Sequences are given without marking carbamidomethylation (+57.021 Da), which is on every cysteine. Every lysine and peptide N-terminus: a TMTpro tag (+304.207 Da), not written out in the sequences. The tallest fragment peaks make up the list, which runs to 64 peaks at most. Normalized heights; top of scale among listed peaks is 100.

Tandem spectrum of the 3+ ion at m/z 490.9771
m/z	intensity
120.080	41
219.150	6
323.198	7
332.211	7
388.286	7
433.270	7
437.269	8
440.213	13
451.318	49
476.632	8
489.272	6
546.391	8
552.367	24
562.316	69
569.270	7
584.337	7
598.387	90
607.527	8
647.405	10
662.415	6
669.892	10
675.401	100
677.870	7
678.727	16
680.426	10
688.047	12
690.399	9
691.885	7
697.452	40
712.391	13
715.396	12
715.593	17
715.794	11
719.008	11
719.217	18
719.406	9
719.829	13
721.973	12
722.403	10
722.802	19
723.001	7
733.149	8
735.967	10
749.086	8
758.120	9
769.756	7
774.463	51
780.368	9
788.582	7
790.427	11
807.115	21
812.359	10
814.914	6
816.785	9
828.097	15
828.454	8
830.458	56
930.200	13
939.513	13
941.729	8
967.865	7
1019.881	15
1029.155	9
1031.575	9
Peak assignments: 451.318 [y1] | 598.387 [y2] | 697.452 [y3] | 433.270 [b2] | 562.316 [b3] | 675.401 [b4] | 774.463 [b5] | 680.426 [y3-NH3] | 647.405 [a4] | 120.080 [imm. F]
Likeliest peptide: AGEIVVFK
Confidence in the match: almost certain
Modifications: only the fixed ones; Elemental formula: C57[13C]14H117N11[15N]4O17; Backbone bonds with an ion: 6 of 7; Source protein: Signal peptidase complex catalytic subunit SEC11C (SEC11C, Q9BY50); Location: 91-98; Order not fixed by the main ion series: A1-G2

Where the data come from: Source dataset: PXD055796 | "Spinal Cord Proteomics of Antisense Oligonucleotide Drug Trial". Sample from Homo sapiens. Recorded for this sample: run type: fraction series; material: spinal cord tissue; extract: high-pH reversed-phase peptide fraction; fraction: 06. The sample was digested using trypsin. The mass spectrometer used was Orbitrap Astral, with HCD as the fragmentation method.